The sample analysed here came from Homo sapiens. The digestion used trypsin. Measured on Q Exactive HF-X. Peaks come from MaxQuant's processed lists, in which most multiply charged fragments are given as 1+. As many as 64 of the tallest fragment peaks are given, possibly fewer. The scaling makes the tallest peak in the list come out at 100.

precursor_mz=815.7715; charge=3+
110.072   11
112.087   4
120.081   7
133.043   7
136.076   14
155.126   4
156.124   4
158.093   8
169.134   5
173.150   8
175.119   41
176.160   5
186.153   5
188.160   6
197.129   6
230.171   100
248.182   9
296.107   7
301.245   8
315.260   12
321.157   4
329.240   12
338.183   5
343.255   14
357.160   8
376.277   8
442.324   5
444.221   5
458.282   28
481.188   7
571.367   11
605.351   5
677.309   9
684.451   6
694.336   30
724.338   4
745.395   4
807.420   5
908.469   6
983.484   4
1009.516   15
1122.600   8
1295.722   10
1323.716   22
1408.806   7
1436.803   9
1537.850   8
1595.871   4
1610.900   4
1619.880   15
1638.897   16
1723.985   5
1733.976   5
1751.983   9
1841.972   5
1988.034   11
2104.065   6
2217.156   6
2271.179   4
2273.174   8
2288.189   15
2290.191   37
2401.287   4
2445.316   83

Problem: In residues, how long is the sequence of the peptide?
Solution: It contains 16 residues.

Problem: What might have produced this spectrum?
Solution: (tmt)-LDFSC(cam)NK(tmt)ITTIPVC(cam)YR (prob. 99%)

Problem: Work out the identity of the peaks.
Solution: 175.119 = y1; 338.183 = y2; 694.336 = y5; 807.420 = y6; 908.469 = y7; 1009.516 = y8; 1122.600 = y9; 1988.034 = y14; 343.255 = b1; 458.282 = b2; 605.351 = b3; 1323.716 = b7; 1436.803 = b8; 1537.850 = b9; 1638.897 = b10; 1751.983 = b11; 2271.179 = b15; 158.093 = y1-NH3; 321.157 = y2-NH3; 481.188 = y3-NH3; 677.309 = y5-NH3; 1733.976 = b11-H2O; 315.260 = a1; 1295.722 = a7; 1408.806 = a8; 1610.900 = a10; 1723.985 = a11; 2445.316 = p; 357.160 = internal PVC(cam); 112.087 = imm(R-NH3); 120.081 = imm(F); 133.043 = imm(C(cam)); 136.076 = imm(Y); 230.171 = whole tag

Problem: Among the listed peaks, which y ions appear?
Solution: y1, y2, y5, y6, y7, y8, y9 and y14.